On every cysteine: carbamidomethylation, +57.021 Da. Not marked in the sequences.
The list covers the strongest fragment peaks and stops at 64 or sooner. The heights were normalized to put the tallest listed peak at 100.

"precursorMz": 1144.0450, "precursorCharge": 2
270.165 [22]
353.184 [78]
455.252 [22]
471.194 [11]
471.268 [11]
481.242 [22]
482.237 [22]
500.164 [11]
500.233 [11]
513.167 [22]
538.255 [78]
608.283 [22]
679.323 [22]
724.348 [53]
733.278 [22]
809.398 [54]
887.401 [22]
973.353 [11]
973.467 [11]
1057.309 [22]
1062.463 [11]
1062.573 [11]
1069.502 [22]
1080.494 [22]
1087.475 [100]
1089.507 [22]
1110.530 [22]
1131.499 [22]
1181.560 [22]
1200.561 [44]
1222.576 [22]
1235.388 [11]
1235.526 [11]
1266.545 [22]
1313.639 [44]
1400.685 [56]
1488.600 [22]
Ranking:
#1 ILCEHAYSLAQNLDPNSEGR, probability 90%
Mods: only the fixed ones
Monoisotopic mass: 2286.0699 Da
Precursor error: +2.4 ppm
Share of listed intensity explained: 23%
Backbone bonds with an ion: 5 of 19
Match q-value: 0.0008
From protein: Callose synthase 9 (E6C27_scaffold824G00250, A0A5A7TJV3)
Protein positions: 67-86
Organism: Cucumis melo
Ion assignments:
- 1200.561: y11+
- 1313.639: y12+
- 724.348: b6+
- 887.401: b7+
- 1400.685: b12+
- 1069.502: b9-H2O+

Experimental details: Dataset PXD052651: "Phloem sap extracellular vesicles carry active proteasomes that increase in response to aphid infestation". Organism of origin: Cucumis melo var. momordica. Sample details: material: phloem sap extracellular vesicles. Digestion of the proteins employed trypsin. Source instrument: TripleTOF 5600.